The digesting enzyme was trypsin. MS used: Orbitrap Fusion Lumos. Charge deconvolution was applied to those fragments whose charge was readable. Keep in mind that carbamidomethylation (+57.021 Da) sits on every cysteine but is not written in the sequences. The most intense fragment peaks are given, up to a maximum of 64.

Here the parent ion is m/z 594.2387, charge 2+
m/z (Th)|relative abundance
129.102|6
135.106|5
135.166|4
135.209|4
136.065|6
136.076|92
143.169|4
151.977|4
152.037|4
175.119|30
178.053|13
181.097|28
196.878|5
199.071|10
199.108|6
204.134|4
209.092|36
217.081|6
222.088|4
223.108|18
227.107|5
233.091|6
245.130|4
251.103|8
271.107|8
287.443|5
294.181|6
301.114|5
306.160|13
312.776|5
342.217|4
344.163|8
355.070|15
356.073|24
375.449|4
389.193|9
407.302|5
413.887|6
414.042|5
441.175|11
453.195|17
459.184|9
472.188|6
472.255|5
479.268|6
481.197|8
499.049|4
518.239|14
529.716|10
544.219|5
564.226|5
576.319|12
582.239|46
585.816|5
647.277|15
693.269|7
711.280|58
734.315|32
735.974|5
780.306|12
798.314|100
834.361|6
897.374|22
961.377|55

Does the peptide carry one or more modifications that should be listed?
Affirmative: oxidation on M7.

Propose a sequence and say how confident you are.
1. EPYSEEM(ox)MR - fairly confident, 90%
2. EPYSEEMM(ox)R - doubtful, 10%

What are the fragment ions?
{"798.314": "y6", "136.076": "immonium Y", "711.280": "y5", "961.377": "y7", "582.239": "y4", "209.092": "b2-H2O", "734.315": "y6-CH4SO", "175.119": "y1", "897.374": "y7-CH4SO", "223.108": "YS-CO internal", "453.195": "y3", "518.239": "y4-CH4SO", "306.160": "y2", "780.306": "y6-H2O", "199.071": "SE-H2O internal", "529.716": "y8(2+)", "459.184": "b4-H2O", "481.197": "y7(2+)", "251.103": "YS internal", "693.269": "y5-H2O", "233.091": "YS-H2O internal", "217.081": "SE internal", "472.188": "y7-H2O(2+)", "199.108": "a2", "564.226": "y4-H2O"}

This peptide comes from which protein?
Tight junction protein 1 (Tjp1, P39447), residues 1006 to 1014.

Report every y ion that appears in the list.
y1, y2, y3, y4, y5, y6, y7 and y8.

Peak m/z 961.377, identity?
The annotation at m/z 961.377 is y7, which stands for the last 7 residues (YSEEMMR), charge 1+.

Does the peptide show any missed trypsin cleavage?
Missed sites: 0.